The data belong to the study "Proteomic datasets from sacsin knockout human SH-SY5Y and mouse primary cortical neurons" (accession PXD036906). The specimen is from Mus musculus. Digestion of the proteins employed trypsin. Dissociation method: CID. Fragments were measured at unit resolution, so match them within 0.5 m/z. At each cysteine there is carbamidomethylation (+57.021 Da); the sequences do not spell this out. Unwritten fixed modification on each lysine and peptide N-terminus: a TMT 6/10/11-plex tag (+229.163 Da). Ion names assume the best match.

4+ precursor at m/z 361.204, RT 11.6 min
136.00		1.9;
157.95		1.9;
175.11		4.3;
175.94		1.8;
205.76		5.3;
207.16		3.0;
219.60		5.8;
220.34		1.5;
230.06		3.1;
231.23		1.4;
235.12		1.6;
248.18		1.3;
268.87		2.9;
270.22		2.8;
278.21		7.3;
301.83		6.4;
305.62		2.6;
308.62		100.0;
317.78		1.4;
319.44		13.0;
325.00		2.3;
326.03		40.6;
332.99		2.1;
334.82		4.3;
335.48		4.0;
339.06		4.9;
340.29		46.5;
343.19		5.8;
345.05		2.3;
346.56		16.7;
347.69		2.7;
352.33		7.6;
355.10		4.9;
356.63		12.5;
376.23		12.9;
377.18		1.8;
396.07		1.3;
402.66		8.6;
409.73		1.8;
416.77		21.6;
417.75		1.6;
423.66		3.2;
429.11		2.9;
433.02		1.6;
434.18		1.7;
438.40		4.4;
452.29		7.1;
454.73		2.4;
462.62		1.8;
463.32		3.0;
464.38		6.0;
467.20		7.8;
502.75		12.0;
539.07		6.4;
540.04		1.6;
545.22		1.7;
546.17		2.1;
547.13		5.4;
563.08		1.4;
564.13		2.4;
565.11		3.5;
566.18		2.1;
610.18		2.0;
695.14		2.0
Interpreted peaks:
* 376.23 = y(1)
* 467.20 = y(6)++
* 502.75 = y(7)++
* 416.77 = b(6)++
* 452.29 = b(7)++
* 377.18 = y(1) iso1
Rank 1: AHAGEHAYK - 98%
Calculated mass: 1440.7879 Da | Backbone bonds with an ion: 5 of 8 | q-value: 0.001 | Measured neutral mass: 1440.787 Da